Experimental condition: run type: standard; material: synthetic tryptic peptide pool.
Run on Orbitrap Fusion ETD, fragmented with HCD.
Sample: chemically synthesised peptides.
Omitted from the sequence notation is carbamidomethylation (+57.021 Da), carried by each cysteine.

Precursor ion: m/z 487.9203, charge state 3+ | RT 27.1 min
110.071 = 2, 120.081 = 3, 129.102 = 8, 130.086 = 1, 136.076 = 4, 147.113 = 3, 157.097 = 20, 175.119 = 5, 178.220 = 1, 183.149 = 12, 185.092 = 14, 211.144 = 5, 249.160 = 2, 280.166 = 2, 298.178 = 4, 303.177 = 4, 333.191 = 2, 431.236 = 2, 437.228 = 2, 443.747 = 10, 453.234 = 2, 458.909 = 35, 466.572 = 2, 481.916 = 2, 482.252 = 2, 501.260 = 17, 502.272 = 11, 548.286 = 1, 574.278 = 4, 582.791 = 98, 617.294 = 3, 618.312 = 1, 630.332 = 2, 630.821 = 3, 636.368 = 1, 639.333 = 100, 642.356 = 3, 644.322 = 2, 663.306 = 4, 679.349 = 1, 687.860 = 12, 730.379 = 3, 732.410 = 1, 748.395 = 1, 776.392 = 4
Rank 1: SPLYDRLDAQGAR
Probability correct: 0.99
Elemental formula: C62H100N20O21; Intensity explained: 89%; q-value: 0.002; Peptide ends: one end was not made by the enzyme; Residues the ladder does not order: L7-D8, G11-A12
Fragment ions: 136.076 Imm-Y; 157.097 a2; 175.119 y1; 183.149 internal PL-CO; 185.092 b2; 211.144 internal PL; 280.166 b3-H2O; 298.178 b3; 303.177 y3; 431.236 y4; 443.747 y8++; 458.909 y12+++; 481.916 precursor-H2O+++; 482.252 precursor-H2O+++ 13C; 501.260 y9++; 502.272 y5; 548.286 internal LYDR; 574.278 y10-NH3++; 582.791 y10++; 630.332 y11-H2O++; 630.821 y11-NH3++; 639.333 y11++; 644.322 b12++; 679.349 y12-NH3++; 687.860 y12++; 730.379 y7